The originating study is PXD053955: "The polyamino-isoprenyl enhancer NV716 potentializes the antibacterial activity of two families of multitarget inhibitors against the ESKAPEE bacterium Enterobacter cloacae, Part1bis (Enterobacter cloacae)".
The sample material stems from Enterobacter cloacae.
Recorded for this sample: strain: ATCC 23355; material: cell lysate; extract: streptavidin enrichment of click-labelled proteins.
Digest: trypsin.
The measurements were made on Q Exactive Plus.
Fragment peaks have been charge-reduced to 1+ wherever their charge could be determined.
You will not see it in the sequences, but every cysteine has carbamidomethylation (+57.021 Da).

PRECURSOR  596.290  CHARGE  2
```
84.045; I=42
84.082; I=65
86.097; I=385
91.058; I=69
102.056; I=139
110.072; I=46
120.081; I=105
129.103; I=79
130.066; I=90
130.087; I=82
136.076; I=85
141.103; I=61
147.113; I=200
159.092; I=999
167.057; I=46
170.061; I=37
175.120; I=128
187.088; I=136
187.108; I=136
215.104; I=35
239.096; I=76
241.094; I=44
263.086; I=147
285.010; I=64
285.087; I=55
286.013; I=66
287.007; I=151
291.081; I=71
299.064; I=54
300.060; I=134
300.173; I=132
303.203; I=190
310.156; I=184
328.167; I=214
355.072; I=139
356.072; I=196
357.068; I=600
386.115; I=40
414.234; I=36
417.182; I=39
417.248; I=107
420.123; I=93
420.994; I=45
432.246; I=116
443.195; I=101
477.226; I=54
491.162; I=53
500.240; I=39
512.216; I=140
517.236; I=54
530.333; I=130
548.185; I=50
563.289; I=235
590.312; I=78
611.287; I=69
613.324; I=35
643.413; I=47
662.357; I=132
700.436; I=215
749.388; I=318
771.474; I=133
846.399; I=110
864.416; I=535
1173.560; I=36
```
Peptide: [+27.9949]-LWDSVMEGVK (80%) or something else (20%)
Neutral mass: 1190.565 Da
Annotation: 84.045 is imm(E-H2O), 84.082 is imm(K-NH3), 86.097 is imm(L/I), 102.056 is imm(E), 129.103 is y1-H2O, 130.087 is y1-NH3, 147.113 is y1, 159.092 is imm(W), 187.108 is internal SV, 300.173 is a2, 303.203 is y3, 310.156 is b2-H2O, 328.167 is b2, 414.234 is y4-H2O, 417.182 is internal VMEG, 432.246 is y4, 443.195 is b3, 512.216 is b4-H2O, 517.236 is y9-NH3²⁺, 563.289 is y5, 611.287 is b5-H2O, 662.357 is y6, 749.388 is y7, 846.399 is y8-H2O, 864.416 is y8